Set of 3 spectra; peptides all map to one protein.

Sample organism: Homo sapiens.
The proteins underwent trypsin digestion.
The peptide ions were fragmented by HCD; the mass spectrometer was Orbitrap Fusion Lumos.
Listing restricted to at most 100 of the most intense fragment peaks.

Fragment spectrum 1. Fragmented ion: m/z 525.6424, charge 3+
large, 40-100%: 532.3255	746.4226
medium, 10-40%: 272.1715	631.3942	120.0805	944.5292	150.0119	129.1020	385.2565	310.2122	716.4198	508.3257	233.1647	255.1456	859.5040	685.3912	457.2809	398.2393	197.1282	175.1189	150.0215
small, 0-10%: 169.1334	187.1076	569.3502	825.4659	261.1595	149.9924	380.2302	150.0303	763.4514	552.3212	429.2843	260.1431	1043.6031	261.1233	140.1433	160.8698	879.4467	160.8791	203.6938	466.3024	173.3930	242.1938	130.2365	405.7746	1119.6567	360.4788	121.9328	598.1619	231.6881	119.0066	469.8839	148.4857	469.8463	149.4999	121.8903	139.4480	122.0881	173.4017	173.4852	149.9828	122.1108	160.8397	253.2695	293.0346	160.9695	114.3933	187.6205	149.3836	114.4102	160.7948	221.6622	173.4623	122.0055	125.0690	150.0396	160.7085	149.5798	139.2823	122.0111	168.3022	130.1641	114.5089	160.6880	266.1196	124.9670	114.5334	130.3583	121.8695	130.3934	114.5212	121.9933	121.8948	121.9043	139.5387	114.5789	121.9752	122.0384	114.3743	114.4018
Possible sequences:
  MKPVIFLDVFLPR (99%)
Explained peaks:
ion	m/z
y4	532.33
y6	746.42
y2	272.17
y5	631.39
imm(F)	120.08
b8	944.53
y3	385.26
internal PVI	310.21
b6	716.42
internal IF-CO	233.16
y2-NH3	255.15
y7	859.50
internal PVIFLD	685.39
internal PVIF	457.28
internal PV	197.13
y1	175.12
internal PV-CO	169.13
b5	569.35
internal IF	261.16
b5-NH3	552.32
b2	260.14
b9	1043.60
y9	1119.66

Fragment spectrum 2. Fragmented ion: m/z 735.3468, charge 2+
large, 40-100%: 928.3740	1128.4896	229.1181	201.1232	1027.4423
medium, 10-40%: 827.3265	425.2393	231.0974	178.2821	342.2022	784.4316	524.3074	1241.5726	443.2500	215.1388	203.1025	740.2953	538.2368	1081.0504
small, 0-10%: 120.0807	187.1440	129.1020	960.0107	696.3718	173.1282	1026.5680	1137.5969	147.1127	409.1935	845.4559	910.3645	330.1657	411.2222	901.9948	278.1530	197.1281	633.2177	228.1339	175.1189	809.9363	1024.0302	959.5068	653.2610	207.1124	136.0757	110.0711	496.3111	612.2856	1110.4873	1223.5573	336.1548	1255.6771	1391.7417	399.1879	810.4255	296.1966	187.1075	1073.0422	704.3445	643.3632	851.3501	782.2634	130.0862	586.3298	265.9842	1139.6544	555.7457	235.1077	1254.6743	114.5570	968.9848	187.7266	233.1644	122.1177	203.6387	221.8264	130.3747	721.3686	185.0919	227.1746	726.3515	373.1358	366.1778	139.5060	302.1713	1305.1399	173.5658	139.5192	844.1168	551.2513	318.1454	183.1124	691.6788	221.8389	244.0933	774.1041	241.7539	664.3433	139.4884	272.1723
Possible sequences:
  N(+0.98)LLTVTSSDEMMK (98%)
Explained peaks:
ion	m/z
y8	928.37
y10	1128.49
b2	229.12
a2	201.12
y9	1027.44
y7	827.33
b4-H2O	425.24
b3	342.20
b5-H2O	524.31
y11	1241.57
b4	443.25
internal LT	215.14
y6	740.30
y4	538.24
internal LT-CO	187.14
y1-H2O	129.10
y1	147.11
y3	409.19
y8-H2O	910.36
y2	278.15
internal LT-H2O	197.13
y5	653.26
y11-H2O^2	612.29
y10-H2O	1110.49
y11-H2O	1223.56
b6	643.36
y1-NH3	130.09
y10-H2O^2	555.75
internal LL	227.17
internal TVT	302.17

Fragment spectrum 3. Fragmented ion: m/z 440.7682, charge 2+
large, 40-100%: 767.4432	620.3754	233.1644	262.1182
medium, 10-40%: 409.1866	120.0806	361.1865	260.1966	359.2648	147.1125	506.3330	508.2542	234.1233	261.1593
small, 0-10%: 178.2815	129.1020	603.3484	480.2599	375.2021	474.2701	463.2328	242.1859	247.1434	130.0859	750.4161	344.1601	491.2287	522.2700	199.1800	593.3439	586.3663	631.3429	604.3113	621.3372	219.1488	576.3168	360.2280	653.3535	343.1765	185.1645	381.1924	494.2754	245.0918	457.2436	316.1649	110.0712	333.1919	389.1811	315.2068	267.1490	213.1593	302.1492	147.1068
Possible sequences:
  IFNFVLK (99%)
Explained peaks:
ion	m/z
y6	767.44
y5	620.38
a2	233.16
internal FN	262.12
internal FNF	409.19
imm(F)	120.08
internal NFV	361.19
y2	260.20
y3	359.26
y1	147.11
y4	506.33
internal FNFV	508.25
internal FN-CO	234.12
b2	261.16
y1-H2O	129.10
y5-NH3	603.35
b3	375.20
internal NFVL	474.27
y2-H2O	242.19
internal FV	247.14
y1-NH3	130.09
y6-NH3	750.42
b4	522.27
a5	593.34
b5-NH3	604.31
b5	621.34
internal FV-CO	219.15
internal FVL	360.23
internal VL-CO	185.16
a4	494.28
internal VL	213.16

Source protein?
DNA-dependent protein kinase catalytic subunit (PRKDC, P78527).